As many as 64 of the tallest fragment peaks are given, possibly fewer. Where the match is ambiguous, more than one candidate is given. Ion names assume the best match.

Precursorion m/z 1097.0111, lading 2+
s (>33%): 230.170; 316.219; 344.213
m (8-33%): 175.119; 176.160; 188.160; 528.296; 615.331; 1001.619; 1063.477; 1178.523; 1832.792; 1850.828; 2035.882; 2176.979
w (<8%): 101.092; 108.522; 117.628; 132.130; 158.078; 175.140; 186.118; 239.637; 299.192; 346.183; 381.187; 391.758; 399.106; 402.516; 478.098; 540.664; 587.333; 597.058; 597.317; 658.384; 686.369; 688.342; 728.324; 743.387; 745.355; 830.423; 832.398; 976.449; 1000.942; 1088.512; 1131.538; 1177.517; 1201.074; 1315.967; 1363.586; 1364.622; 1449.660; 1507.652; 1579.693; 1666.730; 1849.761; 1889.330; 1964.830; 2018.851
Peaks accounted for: 175.119 [y1], 346.183 [y3], 688.342 [y7], 745.355 [y8], 832.398 [y9], 976.449 [y11], 1063.477 [y12], 1177.517 [y13], 1363.586 [y14], 1507.652 [y16], 344.213 [b1], 528.296 [b3], 615.331 [b4], 686.369 [b5], 743.387 [b6], 830.423 [b7], 728.324 [y8-NH3], 1832.792 [y20-NH3], 597.317 [b4-H2O], 316.219 [a1], 587.333 [a4], 1088.512 [precursor-NH3 2+], 230.170 [intact tag]
Call: (+229.16)-NPSSAGSWNSGSSGPGSTGNR
Certainty: 0.99
PTMs: a TMT 6/10/11-plex tag on the N-terminus
Formula: C85[13C]4H138N29[15N]O35
Calculated monoisotopic mass: 2192.0045 Da
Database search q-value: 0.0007
Protein match: Fibrinogen alpha chain (FGA, P02671)
Position in protein: 288-308
Species: Homo sapiens
Observed mass: 2192.008 Da

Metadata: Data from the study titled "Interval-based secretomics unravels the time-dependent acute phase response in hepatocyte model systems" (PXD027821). Sample source (organism): Homo sapiens. Recorded for this sample: material: secretome (cell culture supernatant). Digestion: trypsin. Data acquired on Q Exactive.